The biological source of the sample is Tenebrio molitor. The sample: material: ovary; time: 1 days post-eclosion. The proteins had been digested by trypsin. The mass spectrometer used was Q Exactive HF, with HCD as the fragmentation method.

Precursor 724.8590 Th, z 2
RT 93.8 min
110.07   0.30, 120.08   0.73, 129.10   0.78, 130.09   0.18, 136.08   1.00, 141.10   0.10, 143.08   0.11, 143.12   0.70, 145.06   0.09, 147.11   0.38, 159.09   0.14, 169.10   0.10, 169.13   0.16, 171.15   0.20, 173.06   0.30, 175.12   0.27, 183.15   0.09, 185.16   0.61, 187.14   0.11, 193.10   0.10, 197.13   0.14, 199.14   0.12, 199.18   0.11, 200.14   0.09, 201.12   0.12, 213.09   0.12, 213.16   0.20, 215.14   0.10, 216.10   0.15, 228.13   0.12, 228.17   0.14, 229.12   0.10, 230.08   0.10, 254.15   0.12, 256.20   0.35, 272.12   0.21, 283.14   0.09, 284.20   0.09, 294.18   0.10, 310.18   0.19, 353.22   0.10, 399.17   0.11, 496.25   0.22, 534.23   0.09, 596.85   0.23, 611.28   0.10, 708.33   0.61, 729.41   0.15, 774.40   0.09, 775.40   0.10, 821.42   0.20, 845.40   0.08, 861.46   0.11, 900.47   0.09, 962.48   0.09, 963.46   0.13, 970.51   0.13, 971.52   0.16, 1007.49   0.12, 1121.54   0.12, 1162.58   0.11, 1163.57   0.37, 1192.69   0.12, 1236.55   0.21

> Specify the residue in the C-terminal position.
Lysine (K)

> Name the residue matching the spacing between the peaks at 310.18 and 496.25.
The observed gap, 186.07, agrees with the residue mass of tryptophan (W), 186.08.

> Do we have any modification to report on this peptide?
No.

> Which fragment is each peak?
129.10 is y1-H2O | 130.09 is y1-NH3 | 136.08 is imm(Y) | 147.11 is y1 | 159.09 is imm(W) | 185.16 is a2 | 213.16 is b2 | 310.18 is y2 | 399.17 is internal PDW | 496.25 is y3 | 611.28 is y4 | 708.33 is y5 | 821.42 is y6 | 1007.49 is y8 | 1236.55 is y10

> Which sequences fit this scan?
VLDNGELPDWYK
Reliability: very high, 99%